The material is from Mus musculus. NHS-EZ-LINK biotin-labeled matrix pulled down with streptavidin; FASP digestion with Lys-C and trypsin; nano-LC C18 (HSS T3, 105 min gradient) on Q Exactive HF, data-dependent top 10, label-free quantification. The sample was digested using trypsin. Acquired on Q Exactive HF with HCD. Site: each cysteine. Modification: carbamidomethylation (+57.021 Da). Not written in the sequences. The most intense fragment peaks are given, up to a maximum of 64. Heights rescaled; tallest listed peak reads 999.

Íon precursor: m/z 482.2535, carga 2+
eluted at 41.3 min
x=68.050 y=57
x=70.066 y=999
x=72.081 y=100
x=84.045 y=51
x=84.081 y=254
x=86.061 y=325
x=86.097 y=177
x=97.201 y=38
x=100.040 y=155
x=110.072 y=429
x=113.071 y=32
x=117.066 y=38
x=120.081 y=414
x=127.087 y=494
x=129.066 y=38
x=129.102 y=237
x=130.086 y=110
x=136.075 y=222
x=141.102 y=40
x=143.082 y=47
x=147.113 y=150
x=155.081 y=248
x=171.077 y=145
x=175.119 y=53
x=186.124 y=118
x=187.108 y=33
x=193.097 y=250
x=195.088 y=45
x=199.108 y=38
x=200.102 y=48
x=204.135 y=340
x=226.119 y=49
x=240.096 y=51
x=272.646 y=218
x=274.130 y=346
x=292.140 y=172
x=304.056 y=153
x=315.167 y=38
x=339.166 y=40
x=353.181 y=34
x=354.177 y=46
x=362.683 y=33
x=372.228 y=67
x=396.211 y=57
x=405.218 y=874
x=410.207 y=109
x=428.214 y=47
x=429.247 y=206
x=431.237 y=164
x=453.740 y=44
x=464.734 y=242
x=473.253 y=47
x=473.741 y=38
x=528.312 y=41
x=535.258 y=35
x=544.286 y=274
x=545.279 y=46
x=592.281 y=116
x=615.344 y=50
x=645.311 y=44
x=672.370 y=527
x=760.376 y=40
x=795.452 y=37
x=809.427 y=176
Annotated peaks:
m/z 70.066: imm(P)
m/z 72.081: imm(V)
m/z 84.081: imm(K-17)
m/z 110.072: imm(H)
m/z 127.087: a2
m/z 129.066: int. AG
m/z 129.102: y1-18
m/z 130.086: y1-17
m/z 147.113: y1
m/z 155.081: b2
m/z 186.124: y2-18
m/z 187.108: y2-17
m/z 195.088: int. HG
m/z 204.135: y2
m/z 226.119: int. GPA
m/z 274.130: b3-18
m/z 292.140: b3
m/z 372.228: y4
m/z 396.211: y9-18^2
m/z 405.218: y9^2
m/z 429.247: y5
m/z 453.740: y10^2
m/z 473.253: prec-18^2
m/z 473.741: prec-17^2
m/z 528.312: y6
m/z 535.258: b6
m/z 592.281: b7
m/z 615.344: y7
m/z 672.370: y8
m/z 760.376: b9
m/z 809.427: y9
What it could be:
  GPHGSVGPAGK, probability 99%
Modifications: none
Theoretical neutral mass: 962.4934 Da
Precursor error: -1.0 ppm
Share of listed intensity explained: 64%
Backbone bonds with an ion: 9 of 10
Protein match: Collagen alpha-2(I) chain (Col1a2, Q01149)
Observed mass: 962.492 Da
Peptide ends: one end was not made by the enzyme